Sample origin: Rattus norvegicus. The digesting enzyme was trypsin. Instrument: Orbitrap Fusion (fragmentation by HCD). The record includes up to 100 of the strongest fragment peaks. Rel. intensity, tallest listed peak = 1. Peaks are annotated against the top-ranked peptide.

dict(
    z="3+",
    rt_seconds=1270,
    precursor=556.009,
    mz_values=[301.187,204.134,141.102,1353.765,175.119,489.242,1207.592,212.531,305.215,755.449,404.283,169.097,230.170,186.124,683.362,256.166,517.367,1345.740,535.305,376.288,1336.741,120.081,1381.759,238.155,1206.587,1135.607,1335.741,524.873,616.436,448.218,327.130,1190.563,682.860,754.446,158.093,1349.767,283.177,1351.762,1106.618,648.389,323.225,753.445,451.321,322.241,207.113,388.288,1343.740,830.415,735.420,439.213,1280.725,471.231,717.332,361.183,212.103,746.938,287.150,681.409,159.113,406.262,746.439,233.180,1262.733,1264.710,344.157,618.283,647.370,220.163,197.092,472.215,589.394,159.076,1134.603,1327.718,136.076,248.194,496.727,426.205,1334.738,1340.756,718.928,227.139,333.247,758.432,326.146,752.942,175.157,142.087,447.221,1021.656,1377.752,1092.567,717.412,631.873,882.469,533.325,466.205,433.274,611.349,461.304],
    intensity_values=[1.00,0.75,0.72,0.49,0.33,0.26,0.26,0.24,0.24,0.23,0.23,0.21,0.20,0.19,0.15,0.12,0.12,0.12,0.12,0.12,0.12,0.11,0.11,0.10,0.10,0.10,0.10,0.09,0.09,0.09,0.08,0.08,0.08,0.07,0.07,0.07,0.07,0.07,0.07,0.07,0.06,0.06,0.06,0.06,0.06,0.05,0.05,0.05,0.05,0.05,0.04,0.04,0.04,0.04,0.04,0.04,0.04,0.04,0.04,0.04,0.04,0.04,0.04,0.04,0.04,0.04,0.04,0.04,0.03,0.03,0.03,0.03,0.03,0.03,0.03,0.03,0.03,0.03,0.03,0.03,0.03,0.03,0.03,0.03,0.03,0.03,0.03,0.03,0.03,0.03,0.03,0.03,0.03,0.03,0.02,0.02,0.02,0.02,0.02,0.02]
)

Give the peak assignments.
158.09 → y1-NH3+
175.12 → y1+
305.22 → whole tag
344.16 → y3-NH3+
361.18 → y3+
376.29 → a1+
404.28 → b1+
471.23 → y4-H2O+
472.22 → y4-NH3+
489.24 → y4+
517.37 → b2+
524.87 → b4++
589.39 → b5++
616.44 → b3+
618.28 → y5+
631.87 → y8++
1262.73 → y8+

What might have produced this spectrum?
[TMTpro]-VLVK[TMTpro]EQGER, probability 0.99

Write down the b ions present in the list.
b1, b2, b3, b4 and b5.

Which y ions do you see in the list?
y1, y3, y4, y5 and y8.